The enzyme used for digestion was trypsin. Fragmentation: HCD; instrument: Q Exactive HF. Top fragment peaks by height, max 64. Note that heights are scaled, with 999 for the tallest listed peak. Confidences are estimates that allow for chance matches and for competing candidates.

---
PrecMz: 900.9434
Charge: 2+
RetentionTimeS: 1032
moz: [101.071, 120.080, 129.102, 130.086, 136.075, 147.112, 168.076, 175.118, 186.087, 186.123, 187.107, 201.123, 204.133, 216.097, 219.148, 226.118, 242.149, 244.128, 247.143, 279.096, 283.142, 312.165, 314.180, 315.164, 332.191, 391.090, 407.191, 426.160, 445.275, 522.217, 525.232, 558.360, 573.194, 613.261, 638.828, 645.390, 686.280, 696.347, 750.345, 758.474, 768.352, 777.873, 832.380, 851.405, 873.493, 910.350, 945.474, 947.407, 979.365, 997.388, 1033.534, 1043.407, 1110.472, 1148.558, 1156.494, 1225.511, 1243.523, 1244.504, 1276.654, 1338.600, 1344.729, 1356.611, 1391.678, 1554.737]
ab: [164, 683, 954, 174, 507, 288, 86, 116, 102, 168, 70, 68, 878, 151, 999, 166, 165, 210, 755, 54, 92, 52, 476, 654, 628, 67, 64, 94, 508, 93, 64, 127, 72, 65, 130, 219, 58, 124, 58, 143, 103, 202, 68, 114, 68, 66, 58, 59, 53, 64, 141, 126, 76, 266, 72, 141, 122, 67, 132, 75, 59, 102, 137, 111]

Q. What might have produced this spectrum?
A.
  VFYDKDC[Carbamidomethyl]DLSIIQGK | 99%

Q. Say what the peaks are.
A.
mz,ion
101.071,Imm-Q
120.080,Imm-F
129.102,y1-H2O
130.086,y1-NH3
136.075,Imm-Y
147.112,y1
186.087,int QG
186.123,y2-H2O
187.107,y2-NH3
201.123,int LS
204.133,y2
219.148,a2
242.149,int IQ
244.128,int DK
247.143,b2
279.096,int YD
314.180,y3-H2O
315.164,y3-NH3
332.191,y3
391.090,int DC[Carbamidomethyl]D
407.191,int YDK
445.275,y4
522.217,int YDKD
525.232,b4
558.360,y5
613.261,b10-H2O++
638.828,y11++
645.390,y6
696.347,y12++
750.345,b6-H2O
758.474,y7
768.352,b6
777.873,y13++
851.405,y14++
873.493,y8
1033.534,y9
1043.407,b8
1148.558,y10
1156.494,b9
1225.511,b10-H2O
1243.523,b10
1276.654,y11
1338.600,b11-H2O
1356.611,b11
1391.678,y12
1554.737,y13

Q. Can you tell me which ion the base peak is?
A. At m/z 219.148: a2, corresponding to the first 2 residues (VF), charge 1+, minus CO.

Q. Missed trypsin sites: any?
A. It contains 1, located after K5.

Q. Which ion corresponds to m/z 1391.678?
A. The ion observed at m/z 1391.678 is y12. It represents the last 12 residues (DKDCDLSIIQGK), charge 1+.